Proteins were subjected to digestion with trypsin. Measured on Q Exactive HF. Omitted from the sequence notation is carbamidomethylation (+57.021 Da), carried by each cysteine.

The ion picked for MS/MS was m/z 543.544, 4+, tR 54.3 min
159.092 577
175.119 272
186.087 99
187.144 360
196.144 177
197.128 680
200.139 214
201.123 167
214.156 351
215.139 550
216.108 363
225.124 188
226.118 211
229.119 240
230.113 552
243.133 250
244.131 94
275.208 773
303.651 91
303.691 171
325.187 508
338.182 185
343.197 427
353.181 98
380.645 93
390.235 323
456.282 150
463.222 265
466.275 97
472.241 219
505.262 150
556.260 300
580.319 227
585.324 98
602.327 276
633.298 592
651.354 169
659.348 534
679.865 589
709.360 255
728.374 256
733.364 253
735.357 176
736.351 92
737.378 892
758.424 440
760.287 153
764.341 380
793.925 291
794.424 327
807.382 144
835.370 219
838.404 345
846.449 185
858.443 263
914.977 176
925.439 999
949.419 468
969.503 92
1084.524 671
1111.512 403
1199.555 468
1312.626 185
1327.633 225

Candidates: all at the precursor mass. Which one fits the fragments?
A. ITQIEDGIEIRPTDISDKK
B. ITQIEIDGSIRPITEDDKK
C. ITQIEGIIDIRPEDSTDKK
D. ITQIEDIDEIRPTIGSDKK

Which one? B, ITQIEIDGSIRPITEDDKK. Count the b and y ions that match: 10 for A, 14 for B, 9 for C and 10 for D.

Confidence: 99%
Assigned peaks: 187.14 a2; 197.13 b2-H2O; 215.14 b2; 244.13 y4-H2O 2+; 275.21 y2; 325.19 b3-H2O; 343.20 b3; 390.24 y3; 456.28 b4; 472.24 internal-TQIE; 505.26 y4; 556.26 internal-PITED; 585.32 b5; 651.35 y11 2+; 679.87 y12 2+; 728.37 y13-H2O 2+; 735.36 y6; 737.38 y13 2+; 793.93 y14 2+; 794.42 y14 2+ isotope; 858.44 y15 2+; 914.98 y16 2+
Another precursor seems to contribute: YSRPEMANIWSEENKYR (4+), giving 175.12 y1; 338.18 y2; 466.28 y3; 580.32 y4; 633.30 b5; 709.36 y5; 764.34 b6; 838.40 y6; 925.44 y7; 949.42 b8; 1111.51 y8